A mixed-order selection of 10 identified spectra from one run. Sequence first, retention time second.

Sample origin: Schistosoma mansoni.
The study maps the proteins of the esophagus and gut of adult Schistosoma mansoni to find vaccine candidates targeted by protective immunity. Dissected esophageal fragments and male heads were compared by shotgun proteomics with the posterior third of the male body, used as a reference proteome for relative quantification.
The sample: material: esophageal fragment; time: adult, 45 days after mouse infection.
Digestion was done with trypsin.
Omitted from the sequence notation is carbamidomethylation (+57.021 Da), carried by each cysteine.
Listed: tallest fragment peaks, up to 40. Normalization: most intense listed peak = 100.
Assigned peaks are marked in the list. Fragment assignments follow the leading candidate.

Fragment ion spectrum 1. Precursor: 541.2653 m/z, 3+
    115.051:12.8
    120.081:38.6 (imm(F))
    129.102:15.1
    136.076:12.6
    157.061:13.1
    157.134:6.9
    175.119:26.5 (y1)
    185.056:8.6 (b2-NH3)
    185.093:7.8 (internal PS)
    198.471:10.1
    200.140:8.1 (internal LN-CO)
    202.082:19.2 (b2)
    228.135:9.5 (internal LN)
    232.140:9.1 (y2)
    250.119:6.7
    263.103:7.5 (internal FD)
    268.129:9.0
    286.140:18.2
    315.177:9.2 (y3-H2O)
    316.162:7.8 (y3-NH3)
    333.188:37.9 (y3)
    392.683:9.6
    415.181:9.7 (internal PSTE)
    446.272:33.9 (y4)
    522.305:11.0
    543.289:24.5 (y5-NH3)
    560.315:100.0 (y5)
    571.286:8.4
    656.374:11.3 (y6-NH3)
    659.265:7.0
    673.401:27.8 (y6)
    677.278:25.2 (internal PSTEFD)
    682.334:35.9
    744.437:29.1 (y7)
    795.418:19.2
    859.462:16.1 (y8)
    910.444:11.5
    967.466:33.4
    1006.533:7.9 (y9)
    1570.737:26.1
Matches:
#1 SNPSTEFDALNLTGR: 99%
Probably mixed in: LGDICFSLR/2 at m/z 540.78, with b3 286.140, y4 522.305, y5 682.334, y6 795.418, y7 910.444, y8 967.466
Recorded at 55.1 min

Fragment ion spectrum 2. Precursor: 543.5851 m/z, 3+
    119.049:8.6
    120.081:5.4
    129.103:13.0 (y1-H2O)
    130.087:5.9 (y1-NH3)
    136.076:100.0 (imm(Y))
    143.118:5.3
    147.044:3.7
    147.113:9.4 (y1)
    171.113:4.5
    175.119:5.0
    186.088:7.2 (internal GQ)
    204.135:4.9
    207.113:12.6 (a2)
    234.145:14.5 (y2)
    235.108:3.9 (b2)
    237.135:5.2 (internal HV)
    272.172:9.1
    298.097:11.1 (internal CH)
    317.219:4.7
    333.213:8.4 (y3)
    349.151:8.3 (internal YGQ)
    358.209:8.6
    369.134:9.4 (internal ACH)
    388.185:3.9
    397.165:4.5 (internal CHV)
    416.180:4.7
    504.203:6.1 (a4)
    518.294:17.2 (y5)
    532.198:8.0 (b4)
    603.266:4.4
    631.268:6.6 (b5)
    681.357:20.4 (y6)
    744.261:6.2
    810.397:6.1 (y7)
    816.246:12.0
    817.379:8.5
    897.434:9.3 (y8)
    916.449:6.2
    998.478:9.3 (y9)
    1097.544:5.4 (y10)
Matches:
#1 YACHVTSEYGQVSK: 99%
Recorded at 27.6 min

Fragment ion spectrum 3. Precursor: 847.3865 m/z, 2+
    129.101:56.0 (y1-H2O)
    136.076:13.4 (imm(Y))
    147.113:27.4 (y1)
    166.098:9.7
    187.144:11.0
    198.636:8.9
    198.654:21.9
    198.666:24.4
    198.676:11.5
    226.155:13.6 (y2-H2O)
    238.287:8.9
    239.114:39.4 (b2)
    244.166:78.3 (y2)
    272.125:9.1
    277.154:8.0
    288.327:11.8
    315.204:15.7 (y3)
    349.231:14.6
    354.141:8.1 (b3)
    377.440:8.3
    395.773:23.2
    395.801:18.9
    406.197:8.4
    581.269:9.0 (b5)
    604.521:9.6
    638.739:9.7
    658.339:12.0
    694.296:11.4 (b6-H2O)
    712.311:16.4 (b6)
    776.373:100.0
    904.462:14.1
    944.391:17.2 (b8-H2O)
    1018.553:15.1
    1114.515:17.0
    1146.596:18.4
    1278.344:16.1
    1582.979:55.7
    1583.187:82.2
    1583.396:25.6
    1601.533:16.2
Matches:
#1 HTDQVMYSCGSLAPK: 99%
Recorded at 33.9 min

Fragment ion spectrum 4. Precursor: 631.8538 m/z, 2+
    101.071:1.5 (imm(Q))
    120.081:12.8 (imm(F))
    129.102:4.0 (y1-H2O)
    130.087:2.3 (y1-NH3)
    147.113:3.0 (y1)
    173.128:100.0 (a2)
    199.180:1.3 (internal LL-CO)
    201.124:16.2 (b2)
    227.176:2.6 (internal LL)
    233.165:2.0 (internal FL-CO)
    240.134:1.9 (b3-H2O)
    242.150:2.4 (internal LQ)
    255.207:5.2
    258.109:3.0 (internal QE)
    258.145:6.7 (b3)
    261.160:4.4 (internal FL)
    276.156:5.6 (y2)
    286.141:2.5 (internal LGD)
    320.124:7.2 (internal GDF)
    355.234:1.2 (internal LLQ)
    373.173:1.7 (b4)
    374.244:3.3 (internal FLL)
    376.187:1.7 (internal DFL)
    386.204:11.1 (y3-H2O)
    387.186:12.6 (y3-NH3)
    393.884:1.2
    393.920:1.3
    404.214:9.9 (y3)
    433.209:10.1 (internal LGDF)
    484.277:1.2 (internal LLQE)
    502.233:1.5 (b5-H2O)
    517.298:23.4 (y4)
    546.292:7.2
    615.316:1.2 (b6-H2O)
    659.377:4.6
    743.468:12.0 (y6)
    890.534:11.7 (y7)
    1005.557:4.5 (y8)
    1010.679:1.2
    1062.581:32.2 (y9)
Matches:
#1 SLGDFLLLQEK: 99%
Recorded at 67.6 min

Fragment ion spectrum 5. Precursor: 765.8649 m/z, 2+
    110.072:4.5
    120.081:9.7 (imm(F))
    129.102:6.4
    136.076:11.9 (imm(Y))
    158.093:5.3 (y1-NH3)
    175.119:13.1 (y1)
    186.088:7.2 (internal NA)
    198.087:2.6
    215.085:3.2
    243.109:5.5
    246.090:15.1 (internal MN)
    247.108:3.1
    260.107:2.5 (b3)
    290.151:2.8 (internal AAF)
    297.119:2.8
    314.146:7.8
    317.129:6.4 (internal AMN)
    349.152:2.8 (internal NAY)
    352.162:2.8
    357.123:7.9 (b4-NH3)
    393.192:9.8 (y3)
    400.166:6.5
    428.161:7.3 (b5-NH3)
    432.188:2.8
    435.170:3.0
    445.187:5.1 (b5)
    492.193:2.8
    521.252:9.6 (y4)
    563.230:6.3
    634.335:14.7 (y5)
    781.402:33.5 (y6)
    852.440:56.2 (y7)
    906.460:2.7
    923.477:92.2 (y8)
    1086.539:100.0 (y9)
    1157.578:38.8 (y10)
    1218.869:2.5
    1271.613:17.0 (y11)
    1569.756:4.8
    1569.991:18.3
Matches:
#1 GAMNAYAAFLQSMR: 99%
Recorded at 68.6 min

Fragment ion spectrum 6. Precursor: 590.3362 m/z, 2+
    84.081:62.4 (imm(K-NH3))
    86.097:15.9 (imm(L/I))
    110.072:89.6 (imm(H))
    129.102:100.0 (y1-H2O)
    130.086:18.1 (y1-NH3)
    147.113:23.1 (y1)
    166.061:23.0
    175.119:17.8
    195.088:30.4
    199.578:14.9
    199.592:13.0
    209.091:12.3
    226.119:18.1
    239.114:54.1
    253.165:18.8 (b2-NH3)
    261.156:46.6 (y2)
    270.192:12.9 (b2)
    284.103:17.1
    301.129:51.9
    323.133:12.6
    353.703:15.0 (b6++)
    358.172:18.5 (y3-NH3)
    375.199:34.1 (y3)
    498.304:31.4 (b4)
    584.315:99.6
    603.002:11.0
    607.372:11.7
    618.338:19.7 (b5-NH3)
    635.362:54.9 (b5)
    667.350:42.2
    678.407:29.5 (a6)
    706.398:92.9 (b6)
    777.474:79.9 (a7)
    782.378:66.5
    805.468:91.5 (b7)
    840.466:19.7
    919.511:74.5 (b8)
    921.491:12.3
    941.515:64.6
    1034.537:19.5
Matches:
#1 LRVEHAVNNK: 99%
Recorded at 18.5 min

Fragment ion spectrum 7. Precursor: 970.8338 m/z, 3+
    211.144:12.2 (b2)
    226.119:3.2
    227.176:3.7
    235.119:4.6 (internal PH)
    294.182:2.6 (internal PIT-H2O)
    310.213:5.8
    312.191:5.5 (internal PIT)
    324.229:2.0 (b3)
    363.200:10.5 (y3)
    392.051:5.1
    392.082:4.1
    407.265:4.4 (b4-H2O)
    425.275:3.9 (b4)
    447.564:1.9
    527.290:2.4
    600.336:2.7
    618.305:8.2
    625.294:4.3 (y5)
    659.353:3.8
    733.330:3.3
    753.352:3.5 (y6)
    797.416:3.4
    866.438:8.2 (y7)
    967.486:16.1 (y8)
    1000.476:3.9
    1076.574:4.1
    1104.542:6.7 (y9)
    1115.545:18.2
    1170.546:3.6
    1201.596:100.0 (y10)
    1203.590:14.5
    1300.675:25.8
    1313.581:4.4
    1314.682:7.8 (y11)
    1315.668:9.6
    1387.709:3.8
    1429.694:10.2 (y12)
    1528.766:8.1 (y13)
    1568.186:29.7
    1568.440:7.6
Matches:
#1 IPITLNDNTVSDVVDIPHTLQFDTSR: 99%
Recorded at 70.5 min

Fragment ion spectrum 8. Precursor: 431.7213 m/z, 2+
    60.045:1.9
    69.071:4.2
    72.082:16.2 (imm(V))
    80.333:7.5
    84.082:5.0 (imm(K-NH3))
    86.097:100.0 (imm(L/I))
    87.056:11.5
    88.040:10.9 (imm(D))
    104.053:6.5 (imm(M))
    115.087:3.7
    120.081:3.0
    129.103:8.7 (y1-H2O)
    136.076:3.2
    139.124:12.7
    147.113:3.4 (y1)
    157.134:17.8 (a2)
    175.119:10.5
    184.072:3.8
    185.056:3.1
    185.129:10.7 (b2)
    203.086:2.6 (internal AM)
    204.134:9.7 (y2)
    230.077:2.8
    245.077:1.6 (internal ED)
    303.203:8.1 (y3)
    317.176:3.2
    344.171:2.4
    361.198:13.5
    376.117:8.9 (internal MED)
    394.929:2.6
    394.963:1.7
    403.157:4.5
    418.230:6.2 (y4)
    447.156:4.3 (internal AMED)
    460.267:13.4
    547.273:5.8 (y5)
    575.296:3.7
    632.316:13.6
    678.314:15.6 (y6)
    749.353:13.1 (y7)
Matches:
#1 IAMEDVGK: 99%
Recorded at 29.8 min

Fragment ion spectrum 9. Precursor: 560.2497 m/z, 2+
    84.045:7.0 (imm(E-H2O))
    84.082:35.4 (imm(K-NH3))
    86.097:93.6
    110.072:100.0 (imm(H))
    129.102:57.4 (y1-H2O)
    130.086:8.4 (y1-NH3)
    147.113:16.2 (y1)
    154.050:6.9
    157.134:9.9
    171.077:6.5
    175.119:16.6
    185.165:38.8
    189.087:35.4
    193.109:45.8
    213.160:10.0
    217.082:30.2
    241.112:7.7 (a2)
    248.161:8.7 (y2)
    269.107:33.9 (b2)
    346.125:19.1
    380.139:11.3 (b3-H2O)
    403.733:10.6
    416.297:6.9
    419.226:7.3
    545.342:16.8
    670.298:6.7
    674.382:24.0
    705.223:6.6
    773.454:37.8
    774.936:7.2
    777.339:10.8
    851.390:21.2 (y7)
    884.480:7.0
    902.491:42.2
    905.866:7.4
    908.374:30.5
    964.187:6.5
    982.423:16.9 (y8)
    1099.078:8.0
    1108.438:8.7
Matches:
#1 HMEWSSNTK: 99%
Probably mixed in: SEEVEELKR/2 at m/z 559.79, with y1 175.119, b2 217.082, b3 346.125, y3 416.297, y4 545.342, y5 674.382, y6 773.454, y7 902.491
Recorded at 22.6 min

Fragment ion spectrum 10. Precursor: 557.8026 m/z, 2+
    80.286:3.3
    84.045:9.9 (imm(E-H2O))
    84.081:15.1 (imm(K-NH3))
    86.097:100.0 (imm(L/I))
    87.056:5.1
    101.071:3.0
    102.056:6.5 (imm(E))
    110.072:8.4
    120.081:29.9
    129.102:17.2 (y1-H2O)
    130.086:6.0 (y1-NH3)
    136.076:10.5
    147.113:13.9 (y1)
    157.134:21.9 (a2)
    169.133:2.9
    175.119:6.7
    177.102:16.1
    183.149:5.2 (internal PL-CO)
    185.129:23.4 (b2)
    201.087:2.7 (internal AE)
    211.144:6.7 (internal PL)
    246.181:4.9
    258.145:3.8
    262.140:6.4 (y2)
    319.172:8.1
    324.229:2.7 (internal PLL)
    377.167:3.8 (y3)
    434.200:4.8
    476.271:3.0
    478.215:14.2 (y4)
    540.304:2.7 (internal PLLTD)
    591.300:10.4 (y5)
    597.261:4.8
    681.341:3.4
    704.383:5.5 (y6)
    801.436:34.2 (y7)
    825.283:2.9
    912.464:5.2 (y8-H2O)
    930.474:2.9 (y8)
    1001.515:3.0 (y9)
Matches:
#1 IAEPLLTDDK: 99%
Recorded at 40.4 min